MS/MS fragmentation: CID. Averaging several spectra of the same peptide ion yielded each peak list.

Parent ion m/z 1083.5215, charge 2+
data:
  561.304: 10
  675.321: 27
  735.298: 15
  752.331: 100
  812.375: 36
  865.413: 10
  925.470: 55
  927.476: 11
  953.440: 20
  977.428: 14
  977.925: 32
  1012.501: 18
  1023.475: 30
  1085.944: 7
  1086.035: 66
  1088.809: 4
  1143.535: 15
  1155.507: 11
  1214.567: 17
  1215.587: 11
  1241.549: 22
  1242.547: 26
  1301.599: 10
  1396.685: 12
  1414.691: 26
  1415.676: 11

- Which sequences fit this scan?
  LVFEADHISMASIPGMYER [99%]

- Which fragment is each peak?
  675.321  b6
735.298  y6-NH3
752.331  y6
812.375  b7
865.413  y7
925.470  b8
977.428  y17++
977.925  y17++ M+1
1012.501  b9
1023.475  y9
1143.535  b10
1214.567  b11
1215.587  b11 M+1
1241.549  y11
1242.547  y11 M+1
1301.599  b12
1396.685  b13-H2O
1414.691  b13
1415.676  b13 M+1